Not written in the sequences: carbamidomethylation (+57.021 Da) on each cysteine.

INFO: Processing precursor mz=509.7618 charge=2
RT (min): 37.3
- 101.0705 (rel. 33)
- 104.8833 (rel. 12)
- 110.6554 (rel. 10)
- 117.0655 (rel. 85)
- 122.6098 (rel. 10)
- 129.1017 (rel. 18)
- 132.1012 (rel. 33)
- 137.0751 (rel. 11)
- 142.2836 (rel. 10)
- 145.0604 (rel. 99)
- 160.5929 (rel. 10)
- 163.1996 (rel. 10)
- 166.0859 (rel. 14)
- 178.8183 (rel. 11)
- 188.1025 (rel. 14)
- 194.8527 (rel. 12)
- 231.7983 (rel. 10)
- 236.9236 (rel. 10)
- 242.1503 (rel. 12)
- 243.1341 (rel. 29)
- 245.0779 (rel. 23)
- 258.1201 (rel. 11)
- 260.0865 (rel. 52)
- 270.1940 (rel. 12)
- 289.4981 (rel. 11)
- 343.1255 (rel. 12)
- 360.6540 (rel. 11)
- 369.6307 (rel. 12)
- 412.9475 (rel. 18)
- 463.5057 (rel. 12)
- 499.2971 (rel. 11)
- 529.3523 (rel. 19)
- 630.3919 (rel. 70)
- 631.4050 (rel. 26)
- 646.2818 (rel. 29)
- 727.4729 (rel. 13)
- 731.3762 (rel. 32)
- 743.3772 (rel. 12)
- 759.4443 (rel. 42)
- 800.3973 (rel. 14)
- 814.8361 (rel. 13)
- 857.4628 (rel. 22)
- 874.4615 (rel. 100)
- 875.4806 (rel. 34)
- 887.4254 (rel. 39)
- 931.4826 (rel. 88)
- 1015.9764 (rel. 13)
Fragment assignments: 132.1012: y1; 529.3523: y4; 630.3919: y5; 759.4443: y6; 874.4615: y7; 931.4826: y8; 145.0604: b2; 260.0865: b3; 646.2818: b6; 887.4254: b8; 242.1503: y2-H2O; 243.1341: y2-NH3; 117.0655: a2; 245.0779: int(DE); 270.1940: int(RL); 499.2971: int(TRLQ); 101.0705: imm(Q)
Likeliest peptide: SGDETRLQL (high, 99%)
PTMs: none | Formula: C41H71N13O17 | Matched intensity: 64% | Cleavages seen: 7 of 8 | Protein match: Interleukin-1 receptor antagonist protein (IL1RN, P18510) | Location: 97-105 | Taxon: Homo sapiens | Neutral mass: 1017.509 Da

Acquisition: The sample material stems from Homo sapiens. Fragmentation = HCD.